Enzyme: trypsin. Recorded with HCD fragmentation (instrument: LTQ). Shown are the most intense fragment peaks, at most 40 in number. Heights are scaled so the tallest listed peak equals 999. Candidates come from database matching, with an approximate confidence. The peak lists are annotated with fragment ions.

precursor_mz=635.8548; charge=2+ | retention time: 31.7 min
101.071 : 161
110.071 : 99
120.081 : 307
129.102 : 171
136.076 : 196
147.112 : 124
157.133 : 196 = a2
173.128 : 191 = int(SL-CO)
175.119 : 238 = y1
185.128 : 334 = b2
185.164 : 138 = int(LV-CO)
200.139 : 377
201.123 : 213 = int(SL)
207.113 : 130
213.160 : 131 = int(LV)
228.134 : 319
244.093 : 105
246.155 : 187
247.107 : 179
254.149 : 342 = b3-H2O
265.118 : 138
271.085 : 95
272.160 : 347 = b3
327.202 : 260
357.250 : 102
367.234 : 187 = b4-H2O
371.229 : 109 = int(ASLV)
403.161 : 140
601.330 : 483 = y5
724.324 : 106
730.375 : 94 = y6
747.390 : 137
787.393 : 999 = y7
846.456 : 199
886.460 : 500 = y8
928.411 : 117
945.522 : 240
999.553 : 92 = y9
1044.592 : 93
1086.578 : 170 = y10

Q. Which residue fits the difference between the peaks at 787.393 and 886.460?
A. Gap 99.067: valine (V), residue mass 99.068.

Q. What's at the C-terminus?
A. Arginine, written R.

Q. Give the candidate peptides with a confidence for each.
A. LASLVGEPLSER
Confidence: very strong
Probably mixed in: NLVVVSSPDLTK [z=2] - 147.11 (y1); 228.13 (b2); 327.20 (b3); 747.39 (y7); 846.46 (y8); 945.52 (y9); 1044.59 (y10)